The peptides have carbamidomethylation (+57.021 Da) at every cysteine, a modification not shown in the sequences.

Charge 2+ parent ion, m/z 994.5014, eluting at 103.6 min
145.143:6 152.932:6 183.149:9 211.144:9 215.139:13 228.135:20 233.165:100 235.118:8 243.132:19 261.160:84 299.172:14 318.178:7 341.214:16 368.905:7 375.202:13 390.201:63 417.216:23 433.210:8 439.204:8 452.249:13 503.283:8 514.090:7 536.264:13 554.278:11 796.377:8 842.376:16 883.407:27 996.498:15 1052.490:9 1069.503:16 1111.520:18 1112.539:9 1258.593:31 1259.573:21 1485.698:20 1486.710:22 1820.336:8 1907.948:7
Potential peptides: {"FLEIGK[+42.0106]FDLSQNHPLGM": "99%"}
Mods: acetylation on K6; Theoretical neutral mass: 1986.9873 Da; Cleavages seen: 10 of 16; Protein: Fatty acid synthase (FASN, P49327); Protein's organism: Homo sapiens; Observed mass: 1986.988 Da; Specificity: one end was not made by the enzyme; Order not fixed by the main ion series: F1-L2, G5-K6, Q11-N12, P14-M17
Assignments: int PL-CO (183.149); int PL (211.144); int LE-CO (215.139); int GK[+42.0106] (228.135); a(2) (233.165); int HP (235.118); int LE (243.132); b(2) (261.160); int GK[+42.0106]F (375.202); b(3) (390.201); y(4) (417.216); y(8)-H2O²⁺ (433.210); b(4) (503.283); y(5) (554.278); y(7) (796.377); y(8) (883.407); y(9) (996.498); y(10) (1111.520); y(11) (1258.593); y(13) (1485.698); y(13) isotope (1486.710)

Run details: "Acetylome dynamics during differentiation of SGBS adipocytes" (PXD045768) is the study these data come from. The biological material was derived from Homo sapiens. The study follows how protein lysine acetylation changes as human SGBS preadipocytes differentiate into mature adipocytes. Cells were sampled at the start of differentiation (day 0), at an intermediate stage (day 6) and at the end (day 12), in triplicate. Acetylated peptides were enriched and measured by label-free proteomics alongside the complementary proteome. Sample details: strain: SGBS; material: differentiating adipocytes (cells); treatment: adipogenic differentiation; extract: acetyl-lysine immunoaffinity enriched peptides. The peptides result from digestion with trypsin. Note that the instrument was Q Exactive HF.